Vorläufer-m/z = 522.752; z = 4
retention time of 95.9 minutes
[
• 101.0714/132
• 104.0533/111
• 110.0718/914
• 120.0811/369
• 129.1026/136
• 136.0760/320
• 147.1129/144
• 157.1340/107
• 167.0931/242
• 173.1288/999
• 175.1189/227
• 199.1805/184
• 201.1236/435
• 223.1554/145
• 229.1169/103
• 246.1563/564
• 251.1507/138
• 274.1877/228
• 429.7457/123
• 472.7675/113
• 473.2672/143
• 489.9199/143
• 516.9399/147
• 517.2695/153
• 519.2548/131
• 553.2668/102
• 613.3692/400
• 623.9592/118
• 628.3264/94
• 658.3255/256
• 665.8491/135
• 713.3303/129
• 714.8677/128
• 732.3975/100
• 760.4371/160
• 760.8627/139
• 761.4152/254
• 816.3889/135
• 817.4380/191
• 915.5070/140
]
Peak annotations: 175.1189 is y1, 246.1563 is y2, 519.2548 is y5, 713.3303 is y6, 760.8627 is y12(2+), 553.2668 is y13(3+), 201.1236 is b2, 173.1288 is a2, 101.0714 is imm(Q), 110.0718 is imm(H), 120.0811 is imm(F), 136.0760 is imm(Y)
Best match: SLETHYQQFLQH[Carbamidomethyl]SADAR
Confidence: 40%
Also possible: none of these (confidence 60%)

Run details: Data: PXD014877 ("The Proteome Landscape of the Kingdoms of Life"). Sample conditions: organism: Gallus gallus; fraction: high-pH fraction 7. Digested with trypsin. Spectra were recorded on Q Exactive using HCD fragmentation.